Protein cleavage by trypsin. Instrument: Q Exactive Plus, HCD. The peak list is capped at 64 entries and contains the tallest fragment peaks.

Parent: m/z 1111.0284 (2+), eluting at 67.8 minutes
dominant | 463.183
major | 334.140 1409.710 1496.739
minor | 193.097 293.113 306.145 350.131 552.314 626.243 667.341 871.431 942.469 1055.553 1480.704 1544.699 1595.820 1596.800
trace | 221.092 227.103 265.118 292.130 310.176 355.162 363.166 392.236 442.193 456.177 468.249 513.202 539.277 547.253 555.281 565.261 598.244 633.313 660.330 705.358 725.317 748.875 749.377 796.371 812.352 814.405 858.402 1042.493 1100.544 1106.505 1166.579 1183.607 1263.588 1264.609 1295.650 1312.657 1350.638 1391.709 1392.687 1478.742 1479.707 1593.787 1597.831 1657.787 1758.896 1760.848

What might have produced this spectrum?
1. (ac)-AGYEYVSPEQLAGFDK(gg)YK, almost certain

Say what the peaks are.
193.097: internal GY-CO; 221.092: internal GY; 227.103: internal PE; 265.118: internal YE-CO; 293.113: internal YE; 306.145: a3; 310.176: y2; 334.140: b3; 355.162: internal PEQ; 442.193: internal SPEQ; 456.177: internal YEY; 463.183: b4; 468.249: internal PEQL; 513.202: internal GYEY; 552.314: y3; 626.243: b5; 667.341: y4; 705.358: y11^2; 725.317: b6; 748.875: y12^2; 749.377: y12^2 13C; 812.352: b7; 814.405: y5; 871.431: y6; 942.469: y7; 1055.553: y8; 1166.579: y9-NH3; 1183.607: y9; 1312.657: y10; 1391.709: y11-H2O; 1392.687: y11-NH3; 1409.710: y11; 1478.742: y12-H2O; 1479.707: y12-NH3; 1496.739: y12; 1595.820: y13

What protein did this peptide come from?
Ethanolaminephosphotransferase 1 (SELENOI, Q9C0D9), residues 2 to 19.

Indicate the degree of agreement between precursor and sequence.
With a calculated m/z of 1111.0260, the error comes to +2.1 ppm.

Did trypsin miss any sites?
No missed sites.

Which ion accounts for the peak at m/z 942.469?
mz=942.469; ion=y7; description=the last 7 residues (AGFDKYK), charge 1+